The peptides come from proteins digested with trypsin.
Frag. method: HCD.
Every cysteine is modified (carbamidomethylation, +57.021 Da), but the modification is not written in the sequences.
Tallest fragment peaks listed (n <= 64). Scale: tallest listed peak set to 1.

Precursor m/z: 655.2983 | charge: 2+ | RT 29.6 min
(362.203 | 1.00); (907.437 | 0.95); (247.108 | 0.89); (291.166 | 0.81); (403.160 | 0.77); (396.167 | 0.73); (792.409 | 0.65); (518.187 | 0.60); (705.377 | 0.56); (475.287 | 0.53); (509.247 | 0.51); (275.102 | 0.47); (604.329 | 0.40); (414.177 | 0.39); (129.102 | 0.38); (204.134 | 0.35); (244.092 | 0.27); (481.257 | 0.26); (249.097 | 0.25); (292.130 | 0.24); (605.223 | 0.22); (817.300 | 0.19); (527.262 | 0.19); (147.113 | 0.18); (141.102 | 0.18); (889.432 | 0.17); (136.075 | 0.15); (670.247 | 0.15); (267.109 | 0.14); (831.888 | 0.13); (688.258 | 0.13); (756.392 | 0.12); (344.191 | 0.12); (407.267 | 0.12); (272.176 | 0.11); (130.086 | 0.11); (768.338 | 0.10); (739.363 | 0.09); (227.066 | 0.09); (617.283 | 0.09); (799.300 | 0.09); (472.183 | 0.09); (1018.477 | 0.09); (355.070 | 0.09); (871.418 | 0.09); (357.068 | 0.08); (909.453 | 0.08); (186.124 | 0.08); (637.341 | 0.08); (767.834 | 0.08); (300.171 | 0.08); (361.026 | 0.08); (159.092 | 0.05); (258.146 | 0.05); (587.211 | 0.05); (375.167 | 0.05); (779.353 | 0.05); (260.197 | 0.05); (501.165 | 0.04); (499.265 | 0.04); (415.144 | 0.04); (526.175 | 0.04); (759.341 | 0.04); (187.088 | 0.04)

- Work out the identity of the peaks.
  - y1, 147.113
- y2, 204.134
- y3, 291.166
- y4, 362.203
- y5, 475.287
- y6, 604.329
- y7, 705.377
- y8, 792.409
- y9, 907.437
- b2, 275.102
- b3, 403.160
- b4, 518.187
- b5, 605.223
- y1-18, 129.102
- y1-17, 130.086
- y2-18, 186.124
- y4-18, 344.191
- y9-18, 889.432
- y10-17, 1018.477
- y10-18^2+, 509.247
- b4-17, 501.165
- b5-18, 587.211
- b6-18, 688.258
- b7-18, 817.300
- a2, 247.108
- a3, 375.167
- internal QD, 244.092
- internal YQ, 292.130
- imm Y, 136.075

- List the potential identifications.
  [Gln->pyro-Glu]-QYQDSTEIASGK 99%

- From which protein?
  Centrosomal protein of 120 kDa (CEP120, Q8N960), residues 917 to 928.

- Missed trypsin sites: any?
  Missed sites: 0.